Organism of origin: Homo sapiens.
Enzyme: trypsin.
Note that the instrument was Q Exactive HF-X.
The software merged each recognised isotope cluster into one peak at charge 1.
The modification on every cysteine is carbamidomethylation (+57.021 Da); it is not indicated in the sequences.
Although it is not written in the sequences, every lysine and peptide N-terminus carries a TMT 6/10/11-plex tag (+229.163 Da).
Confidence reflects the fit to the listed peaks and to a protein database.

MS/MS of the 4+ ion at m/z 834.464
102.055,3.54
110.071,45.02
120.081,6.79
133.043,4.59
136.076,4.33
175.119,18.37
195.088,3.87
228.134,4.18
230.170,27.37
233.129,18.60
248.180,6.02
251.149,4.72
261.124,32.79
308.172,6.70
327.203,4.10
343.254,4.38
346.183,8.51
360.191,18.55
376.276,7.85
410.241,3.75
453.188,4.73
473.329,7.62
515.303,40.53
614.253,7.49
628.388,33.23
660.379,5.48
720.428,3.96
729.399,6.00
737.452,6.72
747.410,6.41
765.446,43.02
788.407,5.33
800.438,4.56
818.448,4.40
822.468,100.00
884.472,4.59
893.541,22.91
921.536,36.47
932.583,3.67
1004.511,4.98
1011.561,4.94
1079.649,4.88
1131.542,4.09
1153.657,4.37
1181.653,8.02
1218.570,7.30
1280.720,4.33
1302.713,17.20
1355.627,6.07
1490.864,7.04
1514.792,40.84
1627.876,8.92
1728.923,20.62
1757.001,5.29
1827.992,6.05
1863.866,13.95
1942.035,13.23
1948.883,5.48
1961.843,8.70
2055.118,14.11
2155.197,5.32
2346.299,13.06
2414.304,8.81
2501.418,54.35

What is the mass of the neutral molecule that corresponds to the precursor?
That works out to 3333.827 Da: (m/z − 1.00728) × 4.

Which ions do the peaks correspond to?
175.12  y1 +R
1302.71  y8
1514.79  y10 +PD
1627.88  y11 +L
1728.92  y12 +T
1827.99  y13 +V
1942.04  y14 +N
2055.12  y15 +I
2414.30  y18 +PYV
515.30  b3 +GID
628.39  b4 +I
765.45  b5 +H
822.47  b6 +G
921.54  b7 +V
1181.65  b9 +PY
1280.72  b10 +V
2501.42  b19-H2O
737.45  a5
893.54  a7
1153.66  a9
195.09  int. HG
228.13  int. IN
233.13  int. PY-CO
251.15  int. IH
261.12  int. PY
308.17  int. IHG
327.20  int. VIN
360.19  int. VPY
102.06  immonium E
110.07  immonium H
136.08  immonium Y
230.17  intact tag

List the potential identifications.
GIDIHGVPYVINVTLPDEKQNYVHR
Reliability: 0.98
Could also be: none in contention

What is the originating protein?
ATP-dependent RNA helicase DDX1 (DDX1, Q92499), residues 578 to 602.

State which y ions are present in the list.
y1, y8, y10, y11, y12, y13, y14, y15 and y18.

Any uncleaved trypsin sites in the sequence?
The number of missed sites is 1: after K19.